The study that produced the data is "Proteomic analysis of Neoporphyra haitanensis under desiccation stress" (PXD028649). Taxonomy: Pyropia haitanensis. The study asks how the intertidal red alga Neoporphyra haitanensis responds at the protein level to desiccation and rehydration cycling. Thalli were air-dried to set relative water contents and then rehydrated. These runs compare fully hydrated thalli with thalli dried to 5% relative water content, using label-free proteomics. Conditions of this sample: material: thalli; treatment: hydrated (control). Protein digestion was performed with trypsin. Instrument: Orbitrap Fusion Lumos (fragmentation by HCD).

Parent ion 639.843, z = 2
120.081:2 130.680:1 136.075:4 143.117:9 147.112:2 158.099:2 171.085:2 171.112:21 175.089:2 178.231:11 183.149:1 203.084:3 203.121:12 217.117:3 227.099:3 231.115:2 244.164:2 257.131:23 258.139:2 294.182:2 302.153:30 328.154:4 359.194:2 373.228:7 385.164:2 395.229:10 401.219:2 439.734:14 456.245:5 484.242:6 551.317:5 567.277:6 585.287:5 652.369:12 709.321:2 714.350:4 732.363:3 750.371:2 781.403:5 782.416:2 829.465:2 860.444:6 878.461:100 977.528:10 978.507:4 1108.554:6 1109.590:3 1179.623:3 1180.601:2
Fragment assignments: y1 = 147.112, y2 = 294.182, y3 = 395.229, y5 = 551.317, y6 = 652.369, y7 = 781.403, y8 = 878.461, y8++ = 439.734, y9 = 977.528, y10 = 1108.554, y11 = 1179.623, b2 = 171.112, b3 = 302.153, b4 = 401.219, y8-H2O = 860.444, a2 = 143.117, a4 = 373.228, internal-AM-CO = 175.089, internal-AM = 203.084, internal-MV-CO = 203.121, internal-MV = 231.115, internal-TGVT = 359.194, internal-PETGV = 484.242, internal-PETGVT = 585.287, imm F = 120.081
Ranking:
* VAMVPETGVTFK, almost certain
Mods: none; Calculated monoisotopic mass: 1277.6690 Da; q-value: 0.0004; Source protein: Uncharacterized protein (I4F81_001363, A0ACC3BMM8); Protein positions: 299-310; Order not shown by the fragments: G8-V9